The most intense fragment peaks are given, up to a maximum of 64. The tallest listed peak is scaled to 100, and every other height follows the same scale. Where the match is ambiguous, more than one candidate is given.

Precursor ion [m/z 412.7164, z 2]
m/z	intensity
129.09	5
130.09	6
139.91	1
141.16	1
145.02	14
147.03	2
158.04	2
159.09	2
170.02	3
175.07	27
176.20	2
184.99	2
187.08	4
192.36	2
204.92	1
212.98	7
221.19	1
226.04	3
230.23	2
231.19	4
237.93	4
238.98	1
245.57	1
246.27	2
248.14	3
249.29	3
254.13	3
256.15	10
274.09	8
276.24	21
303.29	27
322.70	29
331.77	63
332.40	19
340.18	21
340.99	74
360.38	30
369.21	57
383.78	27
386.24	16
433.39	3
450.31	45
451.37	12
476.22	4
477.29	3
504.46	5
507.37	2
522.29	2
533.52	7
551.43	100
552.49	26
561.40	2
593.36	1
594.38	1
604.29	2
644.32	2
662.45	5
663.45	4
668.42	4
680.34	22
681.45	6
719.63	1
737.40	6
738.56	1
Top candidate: SGETFKR
Confidence: 0.99
Calculated mass: 823.4188 Da | Cleavages seen: 6 of 6 | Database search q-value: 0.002
Matched peaks:
* 551.43 = y4
* 340.99 = y5++
* 331.77 = y5-H2O++
* 369.21 = y6++
* 450.31 = y3
* 360.38 = y6-H2O++
* 175.07 = y1
* 303.29 = y2
* 552.49 = y4 13C
* 680.34 = y5
* 276.24 = y4++
* 145.02 = b2
* 451.37 = y3 13C
* 256.15 = b3-H2O
* 274.09 = b3
* 681.45 = y5 13C
* 737.40 = y6
* 662.45 = y5-H2O
* 522.29 = b5
* 738.56 = y6 13C

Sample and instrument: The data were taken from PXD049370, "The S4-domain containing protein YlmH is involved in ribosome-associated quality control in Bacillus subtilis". Taxonomy: Bacillus subtilis subsp. subtilis str. 168. Conditions of this sample: strain: 168; material: cells; medium: LB; extract: anti-FLAG affinity pull-down, in-gel tryptic digest. Proteins were cut into peptides with trypsin. Acquisition instrument: Q Exactive Plus. Fragment tolerance: 0.5 m/z.